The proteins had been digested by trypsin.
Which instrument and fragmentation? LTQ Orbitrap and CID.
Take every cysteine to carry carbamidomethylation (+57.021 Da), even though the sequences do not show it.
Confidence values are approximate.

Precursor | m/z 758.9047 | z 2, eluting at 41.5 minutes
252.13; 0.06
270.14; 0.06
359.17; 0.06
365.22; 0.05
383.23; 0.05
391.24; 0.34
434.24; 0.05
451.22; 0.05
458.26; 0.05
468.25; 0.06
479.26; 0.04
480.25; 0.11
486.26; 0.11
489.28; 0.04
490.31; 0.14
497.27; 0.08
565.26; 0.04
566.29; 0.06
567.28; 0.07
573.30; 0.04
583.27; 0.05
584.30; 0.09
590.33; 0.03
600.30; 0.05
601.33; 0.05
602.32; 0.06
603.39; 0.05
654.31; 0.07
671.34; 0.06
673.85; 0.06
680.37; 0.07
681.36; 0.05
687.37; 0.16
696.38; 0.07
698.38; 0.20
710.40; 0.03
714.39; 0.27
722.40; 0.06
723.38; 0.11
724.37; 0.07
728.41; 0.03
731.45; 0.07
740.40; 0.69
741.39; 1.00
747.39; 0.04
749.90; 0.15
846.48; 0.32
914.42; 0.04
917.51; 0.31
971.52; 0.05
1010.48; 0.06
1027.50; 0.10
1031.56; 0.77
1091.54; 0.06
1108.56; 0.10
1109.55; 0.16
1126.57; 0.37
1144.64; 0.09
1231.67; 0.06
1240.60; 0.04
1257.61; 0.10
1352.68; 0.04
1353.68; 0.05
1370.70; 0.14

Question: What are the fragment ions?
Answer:
- y3, 391.24
- y4, 490.31
- y5, 603.39
- y6, 731.45
- y7, 846.48
- y8, 917.51
- y9, 1031.56
- y10, 1144.64
- y11, 1231.67
- y12(2+), 673.85
- b5, 486.26
- b6, 600.30
- b7, 671.34
- b9, 914.42
- b10, 1027.50
- b11, 1126.57
- b12, 1257.61
- b13, 1370.70
- b5-18, 468.25
- b6-17, 583.27
- b7-17, 654.31
- b10-17, 1010.48
- b11-18, 1108.56
- b11-17, 1109.55
- b12-17, 1240.60
- b13-18, 1352.68
- b13-17, 1353.68
- a5, 458.26
- parent-18(2+), 749.90

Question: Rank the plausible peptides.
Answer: GLDSLNADQLVMLK, almost certain

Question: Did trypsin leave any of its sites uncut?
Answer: No.

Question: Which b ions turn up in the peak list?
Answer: b5, b6, b7, b9, b10, b11, b12 and b13.

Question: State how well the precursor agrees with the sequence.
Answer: We calculate m/z 758.9056, so the error is -1.2 ppm.

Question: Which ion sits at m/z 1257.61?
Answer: Ion b12 is the peak at m/z 1257.61: the first 12 residues (GLDSLNADQLVM), charge 1+.